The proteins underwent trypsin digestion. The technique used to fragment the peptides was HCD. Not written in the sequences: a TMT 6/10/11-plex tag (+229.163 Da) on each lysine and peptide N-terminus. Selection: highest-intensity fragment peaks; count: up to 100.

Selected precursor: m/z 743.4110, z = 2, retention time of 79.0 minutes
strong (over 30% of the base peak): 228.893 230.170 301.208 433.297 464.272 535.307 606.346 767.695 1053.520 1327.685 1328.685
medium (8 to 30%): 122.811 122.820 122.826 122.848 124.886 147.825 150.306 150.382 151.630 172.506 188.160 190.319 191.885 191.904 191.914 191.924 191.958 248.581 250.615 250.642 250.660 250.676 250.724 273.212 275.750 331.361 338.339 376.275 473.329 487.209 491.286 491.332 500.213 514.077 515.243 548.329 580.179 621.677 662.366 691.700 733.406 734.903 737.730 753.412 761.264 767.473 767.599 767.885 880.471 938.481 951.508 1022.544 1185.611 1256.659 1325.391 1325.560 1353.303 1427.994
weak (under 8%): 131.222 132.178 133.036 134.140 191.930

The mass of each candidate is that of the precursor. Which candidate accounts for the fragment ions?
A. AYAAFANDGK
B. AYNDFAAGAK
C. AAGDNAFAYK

Candidate A: AYAAFANDGK.

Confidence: 0.99
Fragment assignments: 433.297 (y2+), 230.170 (whole tag), 1053.520 (b8+), 301.208 (b1+), 606.346 (b4+), 464.272 (b2+), 535.307 (b3+), 880.471 (y6+), 733.406 (y5+), 951.508 (y7+), 753.412 (b5+), 734.903 (precursor-NH3++), 376.275 (y1+), 1022.544 (y8+), 273.212 (a1+), 1185.611 (y9+), 662.366 (y4+), 548.329 (y3+)